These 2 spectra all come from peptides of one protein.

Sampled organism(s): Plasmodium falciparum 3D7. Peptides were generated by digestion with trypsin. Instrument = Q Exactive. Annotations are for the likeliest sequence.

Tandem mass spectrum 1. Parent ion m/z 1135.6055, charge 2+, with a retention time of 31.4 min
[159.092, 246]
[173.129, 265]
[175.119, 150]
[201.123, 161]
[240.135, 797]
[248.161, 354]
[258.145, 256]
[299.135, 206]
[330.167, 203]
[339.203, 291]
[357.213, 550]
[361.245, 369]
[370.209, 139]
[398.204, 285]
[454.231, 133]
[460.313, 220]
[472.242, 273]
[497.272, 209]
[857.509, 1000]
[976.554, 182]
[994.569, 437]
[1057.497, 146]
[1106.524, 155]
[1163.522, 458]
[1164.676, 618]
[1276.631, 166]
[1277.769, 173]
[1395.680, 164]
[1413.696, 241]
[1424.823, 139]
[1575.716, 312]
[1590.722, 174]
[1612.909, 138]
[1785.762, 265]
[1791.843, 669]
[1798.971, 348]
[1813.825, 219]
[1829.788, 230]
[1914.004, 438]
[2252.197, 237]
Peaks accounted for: 857.51 (y8); 240.14 (b2-H2O); 1164.68 (y11); 357.21 (b3); 1914.00 (y18); 994.57 (y9); 361.25 (y3); 248.16 (y2); 1798.97 (y17); 339.20 (b3-H2O); 398.20 (int. PSNV); 472.24 (b4); 258.15 (b2); 1413.70 (b13); 460.31 (y4); 497.27 (int. PSNVV); 299.14 (int. PSN); 976.55 (y9-H2O); 1277.77 (y12); 1395.68 (b13-H2O); 1424.82 (y13); 1612.91 (y15); 454.23 (b4-H2O)
Putative peptide: EKVN[Deamidated]GESTFIGIHPSNVVLTK (99%)

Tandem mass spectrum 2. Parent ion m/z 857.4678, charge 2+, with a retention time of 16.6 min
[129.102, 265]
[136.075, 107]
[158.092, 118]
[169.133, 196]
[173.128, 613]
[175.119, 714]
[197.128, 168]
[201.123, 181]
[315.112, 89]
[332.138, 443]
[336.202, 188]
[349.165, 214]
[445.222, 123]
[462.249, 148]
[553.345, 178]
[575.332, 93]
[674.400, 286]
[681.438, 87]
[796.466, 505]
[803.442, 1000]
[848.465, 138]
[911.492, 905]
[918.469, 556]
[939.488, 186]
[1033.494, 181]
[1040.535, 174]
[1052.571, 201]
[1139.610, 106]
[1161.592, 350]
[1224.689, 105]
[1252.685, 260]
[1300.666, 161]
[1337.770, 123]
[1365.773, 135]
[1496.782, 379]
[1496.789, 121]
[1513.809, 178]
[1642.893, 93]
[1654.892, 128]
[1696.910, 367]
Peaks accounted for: 803.44 (y6); 911.49 (b8); 175.12 (y1); 173.13 (a2); 918.47 (y7); 796.47 (b7); 332.14 (y2-NH3); 1161.59 (y9); 674.40 (y5); 1252.69 (b11); 349.17 (y2); 169.13 (int. PV-CO); 1033.49 (y8); 201.12 (b2); 1513.81 (y12); 553.35 (b5); 1040.54 (b9); 197.13 (int. PV); 1300.67 (y10-NH3); 462.25 (y3); 848.47 (prec-H2O^2+); 1365.77 (b12); 445.22 (y3-NH3); 1337.77 (a12); 1496.79 (y12-NH3); 158.09 (y1-NH3); 1139.61 (b10); 1224.69 (a11); 575.33 (y4); 681.44 (b6)
Putative peptide: SLPVRKDDEVLIC[Propionamide]R (90%)

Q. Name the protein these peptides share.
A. 60S ribosomal protein L26, putative (PF3D7_0312800, O77364).

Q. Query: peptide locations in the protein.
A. SLPVRKDDEVLICR (46-59), EKVNGESTFIGIHPSNVVLTK (87-107).

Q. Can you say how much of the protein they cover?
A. Of 126 residues, they cover 35 (28%).